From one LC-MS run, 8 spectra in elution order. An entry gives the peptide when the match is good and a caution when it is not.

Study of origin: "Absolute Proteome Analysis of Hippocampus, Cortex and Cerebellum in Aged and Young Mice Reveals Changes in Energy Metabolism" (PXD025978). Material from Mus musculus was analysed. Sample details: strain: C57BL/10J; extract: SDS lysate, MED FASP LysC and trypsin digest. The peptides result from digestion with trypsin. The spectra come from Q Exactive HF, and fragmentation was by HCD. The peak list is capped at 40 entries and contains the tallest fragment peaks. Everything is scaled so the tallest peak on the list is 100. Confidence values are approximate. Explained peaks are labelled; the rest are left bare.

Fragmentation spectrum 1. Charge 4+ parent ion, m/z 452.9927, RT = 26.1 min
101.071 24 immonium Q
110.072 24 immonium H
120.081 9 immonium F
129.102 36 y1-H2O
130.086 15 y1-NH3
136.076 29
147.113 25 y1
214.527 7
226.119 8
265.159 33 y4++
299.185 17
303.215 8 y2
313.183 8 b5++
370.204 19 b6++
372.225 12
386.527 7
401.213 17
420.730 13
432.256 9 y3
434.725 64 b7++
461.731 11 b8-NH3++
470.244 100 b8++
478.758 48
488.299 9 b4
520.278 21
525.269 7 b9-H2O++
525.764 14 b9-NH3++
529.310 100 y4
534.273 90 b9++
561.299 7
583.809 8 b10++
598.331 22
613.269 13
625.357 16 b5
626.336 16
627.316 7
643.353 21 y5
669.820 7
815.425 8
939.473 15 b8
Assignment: LRAFHNEAQVNPERK
Reliability: firm
Error: -1.4 ppm; Protein: T-complex protein 1 subunit alpha (Tcp1, P11983); Taxon: Mus musculus; Measured neutral mass: 1807.942 Da; Residues the ladder does not order: L1-F4

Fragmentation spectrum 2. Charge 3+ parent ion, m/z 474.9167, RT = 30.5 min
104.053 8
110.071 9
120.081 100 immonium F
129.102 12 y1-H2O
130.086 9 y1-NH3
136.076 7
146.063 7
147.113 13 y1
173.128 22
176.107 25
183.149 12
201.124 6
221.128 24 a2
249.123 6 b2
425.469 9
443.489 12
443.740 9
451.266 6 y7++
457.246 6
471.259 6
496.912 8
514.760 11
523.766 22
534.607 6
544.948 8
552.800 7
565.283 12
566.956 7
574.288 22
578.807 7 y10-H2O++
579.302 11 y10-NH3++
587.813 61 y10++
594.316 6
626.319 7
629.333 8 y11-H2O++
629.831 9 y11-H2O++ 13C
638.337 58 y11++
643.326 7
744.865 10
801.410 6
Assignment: FTGSEIRVRDDK
Reliability: good
Error: +1.4 ppm; Protein: Mitochondrial-processing peptidase subunit beta (Pmpcb, Q9CXT8); Taxon: Mus musculus; Measured neutral mass: 1421.728 Da; Residues the ladder does not order: G3-E5, I6-D11

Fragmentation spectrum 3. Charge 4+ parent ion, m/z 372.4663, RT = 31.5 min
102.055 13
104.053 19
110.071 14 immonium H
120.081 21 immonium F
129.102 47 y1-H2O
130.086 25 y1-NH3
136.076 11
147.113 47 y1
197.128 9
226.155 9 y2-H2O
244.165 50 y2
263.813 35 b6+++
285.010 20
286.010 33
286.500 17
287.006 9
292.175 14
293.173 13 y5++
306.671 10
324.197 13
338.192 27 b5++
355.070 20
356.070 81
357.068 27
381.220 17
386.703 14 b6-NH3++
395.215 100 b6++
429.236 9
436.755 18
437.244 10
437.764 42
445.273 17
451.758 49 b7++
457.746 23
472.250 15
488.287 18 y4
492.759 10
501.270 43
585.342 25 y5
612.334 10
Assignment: RRQPHNLPPFPK
Reliability: firm
Error: +2.9 ppm; Protein: Brefeldin A-inhibited guanine nucleotide-exchange protein 3 (Arfgef3, Q3UGY8); Taxon: Mus musculus; Measured neutral mass: 1485.836 Da; Residues the ladder does not order: R1-H5, P9-F10

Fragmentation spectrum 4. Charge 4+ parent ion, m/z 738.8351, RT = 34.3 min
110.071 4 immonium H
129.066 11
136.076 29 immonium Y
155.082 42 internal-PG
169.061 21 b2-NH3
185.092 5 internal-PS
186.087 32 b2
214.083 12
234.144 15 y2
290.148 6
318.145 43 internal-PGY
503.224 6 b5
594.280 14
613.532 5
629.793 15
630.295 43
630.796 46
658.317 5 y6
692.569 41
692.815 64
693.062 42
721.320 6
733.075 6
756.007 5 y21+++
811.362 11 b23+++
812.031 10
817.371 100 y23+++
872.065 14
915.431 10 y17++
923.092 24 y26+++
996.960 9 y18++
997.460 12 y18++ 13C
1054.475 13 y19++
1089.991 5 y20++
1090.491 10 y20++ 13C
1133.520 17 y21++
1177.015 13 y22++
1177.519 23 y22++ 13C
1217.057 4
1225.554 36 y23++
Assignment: GQPGYPSSADYSQSSRAPSAYHHASESK
Reliability: good
Error: +1.4 ppm; Protein: Protein bassoon (Bsn, O88737); Taxon: Mus musculus; Measured neutral mass: 2951.311 Da; Residues the ladder does not order: G1-Q2, P3-Y5, S12-H22, A24-E26, S27-K28

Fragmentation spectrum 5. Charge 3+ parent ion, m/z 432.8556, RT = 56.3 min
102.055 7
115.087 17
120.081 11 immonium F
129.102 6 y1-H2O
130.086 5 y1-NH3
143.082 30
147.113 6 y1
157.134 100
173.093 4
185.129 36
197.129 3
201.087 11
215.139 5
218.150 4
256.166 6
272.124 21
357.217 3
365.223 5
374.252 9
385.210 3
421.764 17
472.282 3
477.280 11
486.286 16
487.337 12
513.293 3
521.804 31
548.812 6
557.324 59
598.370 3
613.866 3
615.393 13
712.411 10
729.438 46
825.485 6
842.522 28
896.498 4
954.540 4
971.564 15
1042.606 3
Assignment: FTCMAWTHDGK
Reliability: tentative
Measured neutral mass: 1295.545 Da

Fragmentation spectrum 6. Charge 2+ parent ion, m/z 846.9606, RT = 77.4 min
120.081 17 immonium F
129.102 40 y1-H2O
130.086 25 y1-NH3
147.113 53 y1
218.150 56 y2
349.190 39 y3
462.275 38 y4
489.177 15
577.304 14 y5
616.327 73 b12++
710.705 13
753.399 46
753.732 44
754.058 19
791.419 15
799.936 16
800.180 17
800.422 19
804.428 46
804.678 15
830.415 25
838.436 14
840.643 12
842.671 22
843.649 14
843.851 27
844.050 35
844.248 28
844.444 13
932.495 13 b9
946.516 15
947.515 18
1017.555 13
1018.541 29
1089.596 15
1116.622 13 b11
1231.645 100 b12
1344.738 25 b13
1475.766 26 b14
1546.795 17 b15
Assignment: FQRAITGASLADIMAK
Reliability: good
Error: +2.2 ppm; Protein: Large ribosomal subunit protein eL24 (Rpl24, Q8BP67); Taxon: Mus musculus; Measured neutral mass: 1691.907 Da; Residues the ladder does not order: F1-S9, L10-A11

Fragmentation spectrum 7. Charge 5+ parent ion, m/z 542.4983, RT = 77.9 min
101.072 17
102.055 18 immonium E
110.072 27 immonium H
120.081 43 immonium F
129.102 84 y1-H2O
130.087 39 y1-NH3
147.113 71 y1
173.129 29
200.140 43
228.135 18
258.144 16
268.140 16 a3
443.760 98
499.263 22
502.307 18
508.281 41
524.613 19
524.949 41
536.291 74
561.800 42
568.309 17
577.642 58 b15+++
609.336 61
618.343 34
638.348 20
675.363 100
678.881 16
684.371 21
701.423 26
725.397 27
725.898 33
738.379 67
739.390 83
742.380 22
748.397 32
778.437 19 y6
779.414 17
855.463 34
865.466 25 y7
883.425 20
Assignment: TGHAEVVRVVYRPEHISFEELLK
Reliability: tentative
Measured neutral mass: 2707.455 Da

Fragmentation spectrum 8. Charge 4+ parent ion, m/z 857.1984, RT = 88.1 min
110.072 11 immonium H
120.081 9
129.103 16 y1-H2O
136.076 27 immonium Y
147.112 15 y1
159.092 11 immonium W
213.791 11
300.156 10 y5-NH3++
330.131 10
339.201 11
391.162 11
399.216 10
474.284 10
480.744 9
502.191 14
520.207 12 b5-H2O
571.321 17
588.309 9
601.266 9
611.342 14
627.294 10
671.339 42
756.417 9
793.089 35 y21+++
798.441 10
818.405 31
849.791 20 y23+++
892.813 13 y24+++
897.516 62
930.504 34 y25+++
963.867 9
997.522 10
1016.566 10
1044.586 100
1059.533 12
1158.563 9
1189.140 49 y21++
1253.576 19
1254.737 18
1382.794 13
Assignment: ESGYTVLEGLPLSTQGHHWPHGITIVTPDRK
Reliability: tentative
Measured neutral mass: 3424.764 Da
Further peaks fit a co-eluting peptide: VSSRGTPLVFPLQENA, charge 2, m/z 857.96; its peaks: 588.309 [b6], 671.339 [y6], 818.405 [y7], 897.516 [b9], 1044.586 [b10]